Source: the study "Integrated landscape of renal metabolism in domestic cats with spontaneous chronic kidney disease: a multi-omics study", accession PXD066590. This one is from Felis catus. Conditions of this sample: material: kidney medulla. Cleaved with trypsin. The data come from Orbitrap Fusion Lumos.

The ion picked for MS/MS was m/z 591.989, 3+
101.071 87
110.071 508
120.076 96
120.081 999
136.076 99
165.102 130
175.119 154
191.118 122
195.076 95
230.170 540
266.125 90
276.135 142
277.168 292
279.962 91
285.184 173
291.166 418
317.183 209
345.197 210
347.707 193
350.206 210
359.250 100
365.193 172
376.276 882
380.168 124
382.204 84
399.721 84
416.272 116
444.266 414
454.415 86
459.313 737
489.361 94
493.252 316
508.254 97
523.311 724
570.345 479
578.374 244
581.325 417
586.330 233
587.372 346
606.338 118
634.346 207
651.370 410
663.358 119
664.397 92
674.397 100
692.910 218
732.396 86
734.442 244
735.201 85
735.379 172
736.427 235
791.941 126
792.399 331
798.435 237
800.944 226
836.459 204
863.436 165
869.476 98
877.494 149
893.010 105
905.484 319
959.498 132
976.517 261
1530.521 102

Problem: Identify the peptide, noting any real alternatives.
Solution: {"LNHQLEGLAFQM[+15.9949]K[+229.1629]": "99%"}

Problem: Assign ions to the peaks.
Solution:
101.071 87 imm(Q)
110.071 508 imm(H)
120.076 96 n/a
120.081 999 imm(F)
136.076 99 n/a
165.102 130 n/a
175.119 154 n/a
191.118 122 n/a
195.076 95 n/a
230.170 540 whole tag
266.125 90 int HQ
276.135 142 int FQ
277.168 292 n/a
279.962 91 n/a
285.184 173 n/a
291.166 418 n/a
317.183 209 n/a
345.197 210 n/a
347.707 193 n/a
350.206 210 n/a
359.250 100 y1-NH3
365.193 172 b3
376.276 882 y1
380.168 124 int NHQ
382.204 84 n/a
399.721 84 y4++
416.272 116 n/a
444.266 414 n/a
454.415 86 n/a
459.313 737 y2-CH4SO
489.361 94 n/a
493.252 316 b4
508.254 97 int HQLE
523.311 724 y2
570.345 479 n/a
578.374 244 n/a
581.325 417 n/a
586.330 233 n/a
587.372 346 y3-CH4SO
606.338 118 b5
634.346 207 y3-NH3
651.370 410 y3
663.358 119 n/a
664.397 92 n/a
674.397 100 n/a
692.910 218 n/a
732.396 86 n/a
734.442 244 y4-CH4SO
735.201 85 n/a
735.379 172 b6
736.427 235 n/a
791.941 126 n/a
792.399 331 b7
798.435 237 y4
800.944 226 n/a
836.459 204 n/a
863.436 165 n/a
869.476 98 y5
877.494 149 a8
893.010 105 n/a
905.484 319 b8
959.498 132 b9-NH3
976.517 261 b9
1530.521 102 n/a

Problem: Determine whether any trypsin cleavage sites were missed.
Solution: Count: 0.

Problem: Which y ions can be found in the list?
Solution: y1, y2, y3, y4 and y5.